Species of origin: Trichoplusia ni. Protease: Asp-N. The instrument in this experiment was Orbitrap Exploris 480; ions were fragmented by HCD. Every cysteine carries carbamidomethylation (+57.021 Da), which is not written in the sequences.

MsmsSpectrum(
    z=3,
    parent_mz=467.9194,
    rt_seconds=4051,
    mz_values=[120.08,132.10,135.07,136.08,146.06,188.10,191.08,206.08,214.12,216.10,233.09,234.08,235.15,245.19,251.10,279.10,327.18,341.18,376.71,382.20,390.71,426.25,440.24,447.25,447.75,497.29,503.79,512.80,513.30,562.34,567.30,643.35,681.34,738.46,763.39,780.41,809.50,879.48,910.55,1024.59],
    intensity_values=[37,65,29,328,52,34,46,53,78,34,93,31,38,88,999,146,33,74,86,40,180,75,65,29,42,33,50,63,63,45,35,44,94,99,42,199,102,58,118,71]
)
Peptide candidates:
* DYVNTATRHVLL - near certain
PTMs: none
Chemical formula: C62H100N18O19
Calculated mass: 1400.7412 Da
Precursor error: -3.4 ppm
Cleavages seen: 7 of 11
Neutral mass: 1400.736 Da
Peptide ends: one end was not made by the enzyme
What each peak is: [(132.10, "y1"), (136.08, "imm Y"), (188.10, "int NT-CO"), (214.12, "int VN"), (216.10, "int NT"), (245.19, "y2"), (251.10, "a2"), (279.10, "b2"), (503.79, "y9-H2O++"), (512.80, "y9++"), (513.30, "y9++ iso1"), (562.34, "y10++"), (738.46, "y6"), (809.50, "y7"), (910.55, "y8"), (1024.59, "y9")]